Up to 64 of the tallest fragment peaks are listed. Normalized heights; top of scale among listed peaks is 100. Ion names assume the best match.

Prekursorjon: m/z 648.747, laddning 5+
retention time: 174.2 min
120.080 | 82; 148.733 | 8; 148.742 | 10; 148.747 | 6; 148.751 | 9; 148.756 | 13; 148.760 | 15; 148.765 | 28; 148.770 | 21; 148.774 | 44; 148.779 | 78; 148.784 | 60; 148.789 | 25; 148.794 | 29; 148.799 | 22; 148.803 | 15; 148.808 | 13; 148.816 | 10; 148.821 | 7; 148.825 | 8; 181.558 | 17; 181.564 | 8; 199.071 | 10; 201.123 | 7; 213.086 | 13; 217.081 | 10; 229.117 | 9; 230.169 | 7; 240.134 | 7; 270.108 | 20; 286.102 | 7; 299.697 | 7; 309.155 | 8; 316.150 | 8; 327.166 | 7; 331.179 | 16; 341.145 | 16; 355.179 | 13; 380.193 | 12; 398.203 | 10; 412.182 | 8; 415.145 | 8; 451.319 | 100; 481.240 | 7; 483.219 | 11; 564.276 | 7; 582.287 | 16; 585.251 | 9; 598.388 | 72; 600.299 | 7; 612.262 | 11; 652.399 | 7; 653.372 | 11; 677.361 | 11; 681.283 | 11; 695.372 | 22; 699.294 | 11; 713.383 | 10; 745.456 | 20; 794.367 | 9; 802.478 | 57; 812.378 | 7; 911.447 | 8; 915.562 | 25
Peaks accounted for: 120.080 = F immonium; 240.134 = int. PAA; 270.108 = int. PDG; 299.697 = y2++; 309.155 = b4-H2O; 316.150 = int. VES; 327.166 = b4; 341.145 = int. PDGA; 380.193 = b5-H2O; 398.203 = b5; 412.182 = int. PDGAA; 451.319 = y1; 481.240 = b6-H2O; 483.219 = int. PDGAAA; 582.287 = b7-H2O; 598.388 = y2; 600.299 = b7; 695.372 = b8-H2O; 713.383 = b8; 745.456 = y3; 802.478 = y4; 915.562 = y5
Candidate sequences:
* TGPAATTLPDGAAAESLVESSEVAVIGFFK(tmtpro) | 90%
Modifications: a TMTpro tag on K30 | Intensity explained: 45% | Backbone bonds with an ion: 9 of 29 | Source protein: Protein disulfide-isomerase (P4HB, P07237) | Species: Homo sapiens | Neutral mass: 3238.699 Da | Order not fixed by the main ion series: T1-A4, P9-V25

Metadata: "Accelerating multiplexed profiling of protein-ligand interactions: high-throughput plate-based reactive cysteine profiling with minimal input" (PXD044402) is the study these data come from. The material is from Homo sapiens. Experimental condition: strain: HEK293T; material: cell lysate; extract: DBIA-labelled cysteine peptides, streptavidin enrichment. Enzymatic digestion was performed using trypsin. Recorded with HCD fragmentation (instrument: Orbitrap Eclipse).